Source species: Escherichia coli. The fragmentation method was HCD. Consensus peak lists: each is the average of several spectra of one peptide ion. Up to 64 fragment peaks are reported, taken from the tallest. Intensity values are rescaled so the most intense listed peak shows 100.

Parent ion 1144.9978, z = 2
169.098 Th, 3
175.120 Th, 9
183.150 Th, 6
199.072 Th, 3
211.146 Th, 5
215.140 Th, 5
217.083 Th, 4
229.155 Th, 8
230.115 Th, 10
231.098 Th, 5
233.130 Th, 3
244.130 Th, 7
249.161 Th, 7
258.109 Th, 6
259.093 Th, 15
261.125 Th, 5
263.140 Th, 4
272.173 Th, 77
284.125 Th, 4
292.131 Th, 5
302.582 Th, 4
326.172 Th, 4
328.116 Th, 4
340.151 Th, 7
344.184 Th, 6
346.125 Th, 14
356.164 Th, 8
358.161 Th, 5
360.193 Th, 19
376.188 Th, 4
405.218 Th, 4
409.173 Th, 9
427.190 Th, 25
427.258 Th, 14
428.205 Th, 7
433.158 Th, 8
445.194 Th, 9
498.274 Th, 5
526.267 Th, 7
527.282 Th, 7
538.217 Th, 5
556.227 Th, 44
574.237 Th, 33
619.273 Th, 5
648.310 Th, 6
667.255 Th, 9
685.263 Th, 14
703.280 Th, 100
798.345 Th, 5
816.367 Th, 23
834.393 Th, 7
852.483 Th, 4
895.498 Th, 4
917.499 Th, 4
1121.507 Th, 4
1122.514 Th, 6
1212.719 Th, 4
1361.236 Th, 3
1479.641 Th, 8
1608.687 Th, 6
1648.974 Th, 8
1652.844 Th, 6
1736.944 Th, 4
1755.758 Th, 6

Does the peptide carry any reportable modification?
Yes, the peptide bears deamidation on N9.

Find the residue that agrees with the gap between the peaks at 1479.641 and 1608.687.
The interval measures 129.046 and matches glutamate (E), residue mass 129.043.

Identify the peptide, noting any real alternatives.
IYQEFEGDN[Deamidated]ATWWNFDPR
Certainty: firm

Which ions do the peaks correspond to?
y11-NH3++ = 703.280; y2+ = 272.173; y6-H2O+ = 816.367; y1+ = 175.120; y12+ = 1479.641; a2+ = 249.161; y6+ = 834.393; y13+ = 1608.687; b14+ = 1755.758; y5+ = 648.310; y8+ = 1121.507; b3+ = 405.218

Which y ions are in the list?
y1, y2, y5, y6, y8, y12 and y13.

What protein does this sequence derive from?
RNA polymerase-associated protein RapA (rapA, P60240), residues 473 to 490.

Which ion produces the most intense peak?
The peak at m/z 703.280 is the ion y11-NH3++, which here means the last 11 residues (DNATWWNFDPR), charge 2+ after loss of ammonia.

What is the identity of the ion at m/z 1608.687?
The ion y13+ accounts for m/z 1608.687: the last 13 residues (EGDNATWWNFDPR), charge 1+.